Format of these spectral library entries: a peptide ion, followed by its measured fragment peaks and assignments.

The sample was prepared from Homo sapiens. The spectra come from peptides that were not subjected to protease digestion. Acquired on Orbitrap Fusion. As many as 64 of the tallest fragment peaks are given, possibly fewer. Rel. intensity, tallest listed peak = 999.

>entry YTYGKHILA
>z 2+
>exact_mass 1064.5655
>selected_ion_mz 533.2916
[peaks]
84.081 24 [immonium K-NH3]
86.097 76 [immonium L/I]
110.072 17 [immonium H]
129.103 31
136.076 87 [immonium Y]
143.119 10
173.482 14
192.103 37
203.140 13 [y2]
231.126 31
237.125 30 [a2]
239.097 22
251.152 11
265.120 13 [b2]
468.241 11
599.336 22
638.404 12 [y6]
712.420 21
732.352 36 [b6-H2O]
801.467 55 [y7]
863.446 32 [b7]
902.514 13 [y8]
948.540 13 [a8]
976.532 45 [b8]
1047.578 24
1065.589 999
END
Reliability: 0.99

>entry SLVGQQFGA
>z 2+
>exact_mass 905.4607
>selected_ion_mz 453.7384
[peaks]
84.044 230 [immonium Q-NH3]
86.096 398 [immonium L/I]
87.055 47
90.055 464 [y1]
101.071 297 [immonium Q]
120.081 945 [immonium F]
129.066 101 [y2-H2O]
138.128 46
147.076 732 [y2]
157.097 61 [int. VG]
169.061 66
173.129 999 [a2]
177.102 43 [int. FG-CO]
183.149 52
186.088 196 [int. GQ]
201.124 673 [b2]
203.114 53
205.097 105 [int. FG]
231.113 73
240.099 77
248.139 48
255.206 43
257.125 62 [int. QQ]
259.108 51
276.135 52 [y3-H2O]
285.156 174 [int. VGQ]
294.146 257 [y3]
297.120 127
300.192 232 [b3]
314.147 127 [int. GQQ]
357.214 69 [b4]
374.241 49
383.751 252
397.748 57
404.194 99 [y4-H2O]
413.215 78 [int. VGQQ]
422.204 278 [y4]
440.293 567
461.214 49 [int. GQQF]
467.262 51 [b5-H2O]
485.272 201 [b5]
502.299 61
560.284 50
590.258 72 [y6-NH3]
595.322 86 [b6-H2O]
596.309 70 [b6-NH3]
607.284 181 [y6]
613.330 487 [b6]
652.415 45
669.441 129
689.328 70 [y7-NH3]
697.436 121
706.352 250 [y7]
732.403 161 [a7]
737.380 77
742.389 90 [b7-H2O]
743.375 126 [b7-NH3]
760.399 559 [b7]
782.525 70
800.398 59 [b8-NH3]
810.520 69
817.419 353 [b8]
888.458 62
906.390 79
END
Reliability: 0.99

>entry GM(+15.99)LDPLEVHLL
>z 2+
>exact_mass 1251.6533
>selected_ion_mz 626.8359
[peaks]
110.071 32 [immonium H]
113.071 17
120.080 26
124.039 98
136.075 19
173.483 54
183.149 21
186.076 13
188.037 67
204.086 29
205.064 106 [b2]
251.150 23
297.191 13
309.167 17
311.146 13
318.148 28 [b3]
325.164 12
339.183 13
350.219 23 [int. VHL]
352.151 11
371.047 23
382.245 38 [y3]
410.752 19 [y7 2+]
432.899 11
433.175 60 [b4]
439.254 23 [int. LDPL]
458.552 12
477.241 13
481.313 34 [y4]
483.267 17
534.786 12
548.319 17
554.287 13
563.724 13
568.300 13
572.247 14
576.316 38 [int. PLEVH]
594.837 19 [p-CH4SO 2+]
607.271 19
610.354 20 [y5]
622.159 12
643.310 17 [b6]
647.340 13
677.363 14
679.365 36
689.399 36 [int. PLEVHL]
691.341 17
772.354 21 [b7]
804.425 18
820.493 266 [y7]
871.439 14
917.512 19 [y8-H2O]
935.522 80 [y8]
979.516 25
1048.603 92 [y9]
1050.635 111
1252.661 999 [p]
END
Reliability: 0.99